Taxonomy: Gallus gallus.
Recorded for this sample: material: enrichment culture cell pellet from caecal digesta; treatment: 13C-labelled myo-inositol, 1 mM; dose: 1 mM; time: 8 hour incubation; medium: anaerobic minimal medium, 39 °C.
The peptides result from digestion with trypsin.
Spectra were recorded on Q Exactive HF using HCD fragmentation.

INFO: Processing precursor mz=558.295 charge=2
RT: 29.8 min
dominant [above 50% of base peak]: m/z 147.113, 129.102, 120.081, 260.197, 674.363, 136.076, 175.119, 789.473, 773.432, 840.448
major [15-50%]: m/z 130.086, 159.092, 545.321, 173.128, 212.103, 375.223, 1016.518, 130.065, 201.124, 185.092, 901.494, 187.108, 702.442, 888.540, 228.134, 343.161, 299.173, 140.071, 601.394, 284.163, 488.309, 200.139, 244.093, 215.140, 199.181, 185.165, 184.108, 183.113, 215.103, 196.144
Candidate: VDQVEAWIR, probability 99%
Modified residues: none | Chemical formula: C50H78N14O15 | Calculated monoisotopic mass: 1114.5771 Da | Share of listed intensity explained: 26% | Backbone bonds with an ion: 6 of 8 | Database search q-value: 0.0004 | Protein match: Spectrin beta, non-erythrocytic 5 (SPTBN5, A0A8V0Z6P5) | Neutral mass: 1114.575 Da
Fragment ions: 175.12 y1; 545.32 y4; 674.36 y5; 773.43 y6; 901.49 y7; 1016.52 y8; 215.10 b2; 343.16 b3; 187.11 a2; 159.09 immonium W